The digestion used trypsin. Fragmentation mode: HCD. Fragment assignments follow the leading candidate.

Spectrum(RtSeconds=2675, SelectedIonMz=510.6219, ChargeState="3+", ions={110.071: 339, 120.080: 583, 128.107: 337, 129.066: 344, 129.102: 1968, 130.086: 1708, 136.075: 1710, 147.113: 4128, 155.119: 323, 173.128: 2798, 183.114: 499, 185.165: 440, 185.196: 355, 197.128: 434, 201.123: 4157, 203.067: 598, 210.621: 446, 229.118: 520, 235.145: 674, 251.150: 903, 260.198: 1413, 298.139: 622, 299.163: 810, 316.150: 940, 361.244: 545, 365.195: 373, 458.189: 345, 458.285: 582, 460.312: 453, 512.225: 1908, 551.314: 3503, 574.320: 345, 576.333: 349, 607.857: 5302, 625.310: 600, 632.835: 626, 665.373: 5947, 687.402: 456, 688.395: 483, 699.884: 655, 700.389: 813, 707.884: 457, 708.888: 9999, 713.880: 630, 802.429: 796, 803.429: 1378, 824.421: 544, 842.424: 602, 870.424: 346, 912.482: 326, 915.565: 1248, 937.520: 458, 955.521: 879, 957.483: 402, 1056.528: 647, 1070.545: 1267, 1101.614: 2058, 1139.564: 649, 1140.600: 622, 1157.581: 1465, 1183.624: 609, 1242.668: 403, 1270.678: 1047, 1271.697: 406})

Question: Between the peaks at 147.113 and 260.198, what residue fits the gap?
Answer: The gap is 113.085, which matches leucine or isoleucine (L/I), residue mass 113.084.

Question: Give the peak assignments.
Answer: y1 = 147.11; y2 = 260.20; y3 = 361.24; y4 = 460.31; y8 = 915.57; y8^2+ = 458.29; y10 = 1101.61; y10^2+ = 551.31; y11^2+ = 607.86; y12^2+ = 665.37; y13^2+ = 708.89; b2 = 201.12; b3 = 316.15; b10 = 1070.55; y1-H2O = 129.10; y1-NH3 = 130.09; y13-H2O^2+ = 699.88; b2-H2O = 183.11; b3-H2O = 298.14; a2 = 173.13; int(SD) = 203.07; int(DI) = 229.12; y13-H2O^2+ isotope = 700.39

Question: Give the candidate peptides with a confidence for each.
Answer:
  LSDIGEGIREVTIK [almost certain]

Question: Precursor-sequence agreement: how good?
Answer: The calculated m/z is 510.6226, so the error is -1.4 ppm.

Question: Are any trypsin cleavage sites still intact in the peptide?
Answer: The count is 1, after R9.